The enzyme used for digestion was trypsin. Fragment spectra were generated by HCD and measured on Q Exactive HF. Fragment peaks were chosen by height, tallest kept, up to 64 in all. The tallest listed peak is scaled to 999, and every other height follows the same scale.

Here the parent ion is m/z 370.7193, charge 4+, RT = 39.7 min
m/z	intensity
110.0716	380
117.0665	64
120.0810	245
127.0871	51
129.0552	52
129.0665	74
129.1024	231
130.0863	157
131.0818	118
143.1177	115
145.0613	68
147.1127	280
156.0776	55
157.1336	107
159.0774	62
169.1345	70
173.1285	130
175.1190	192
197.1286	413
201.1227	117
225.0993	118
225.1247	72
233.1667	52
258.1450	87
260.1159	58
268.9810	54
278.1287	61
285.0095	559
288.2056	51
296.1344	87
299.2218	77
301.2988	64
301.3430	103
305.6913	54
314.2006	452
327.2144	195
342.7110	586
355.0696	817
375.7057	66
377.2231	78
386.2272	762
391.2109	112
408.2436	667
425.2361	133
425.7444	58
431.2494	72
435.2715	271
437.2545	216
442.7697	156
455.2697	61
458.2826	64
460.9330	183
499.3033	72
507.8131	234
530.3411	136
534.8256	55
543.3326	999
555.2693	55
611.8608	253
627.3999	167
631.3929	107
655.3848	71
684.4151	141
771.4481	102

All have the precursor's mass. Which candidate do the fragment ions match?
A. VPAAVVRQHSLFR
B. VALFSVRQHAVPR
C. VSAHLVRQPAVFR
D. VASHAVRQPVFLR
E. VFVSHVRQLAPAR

D fits best.

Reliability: very high, 99%
Annotation:
ion	m/z
immonium H	110.07
immonium F	120.08
a2	143.12
y1	175.12
b3	258.15
y2	288.21
internal-ASH	296.13
internal-AVR	327.21
y10^3+	408.24
b8^2+	425.24
y3	435.27
y11^3+	437.25
internal-AVRQ	455.27
y7^2+	458.28
y12^3+	460.93
y8-17^2+	499.30
y8^2+	507.81
y9^2+	543.33
y10^2+	611.86
y5	631.39
y11^2+	655.38